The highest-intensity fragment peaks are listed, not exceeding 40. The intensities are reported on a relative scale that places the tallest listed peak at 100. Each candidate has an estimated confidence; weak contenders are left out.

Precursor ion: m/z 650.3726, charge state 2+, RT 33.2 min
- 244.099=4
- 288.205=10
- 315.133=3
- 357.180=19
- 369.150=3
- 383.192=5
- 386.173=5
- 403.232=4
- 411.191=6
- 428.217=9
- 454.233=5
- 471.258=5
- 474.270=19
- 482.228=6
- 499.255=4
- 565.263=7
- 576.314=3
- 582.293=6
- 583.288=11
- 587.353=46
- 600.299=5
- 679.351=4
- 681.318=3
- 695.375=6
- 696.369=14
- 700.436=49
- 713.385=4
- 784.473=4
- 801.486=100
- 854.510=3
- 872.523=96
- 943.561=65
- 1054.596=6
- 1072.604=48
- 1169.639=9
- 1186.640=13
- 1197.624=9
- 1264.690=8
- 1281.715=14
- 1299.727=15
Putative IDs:
- LNEAATLLADIR (99%)
Modifications: none; Chemical formula: C56H98N16O19; Calculated monoisotopic mass: 1298.7194 Da; Mass error: +8.6 ppm; Share of listed intensity explained: 86%; Backbone bonds with an ion: 10 of 11; Measured neutral mass: 1298.731 Da
Fragment ions:
  288.205 y(2)
  315.133 internal-NEA
  357.180 b(3)
  403.232 y(3)
  411.191 b(4)-NH3
  428.217 b(4)
  471.258 a(5)
  474.270 y(4)
  482.228 b(5)-NH3
  499.255 b(5)
  582.293 b(6)-H2O
  587.353 y(5)
  600.299 b(6)
  695.375 b(7)-H2O
  696.369 b(7)-NH3
  700.436 y(6)
  713.385 b(7)
  801.486 y(7)
  854.510 y(8)-H2O
  872.523 y(8)
  943.561 y(9)
  1054.596 y(10)-H2O
  1072.604 y(10)
  1186.640 y(11)
  1299.727 precursor

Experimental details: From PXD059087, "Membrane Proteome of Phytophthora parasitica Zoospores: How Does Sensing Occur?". The sample derives from Phytophthora nicotianae. Sample conditions: material: zoospore flagella membrane fraction; time: zoospore stage; medium: V8 liquid medium, then 2% water agar for 7 days, zoospores released in water; extract: membrane-enriched (Mem-PER), SDS-PAGE gel band in-gel tryptic digest. The digestion used trypsin. Mass spectrometer: timsTOF Pro.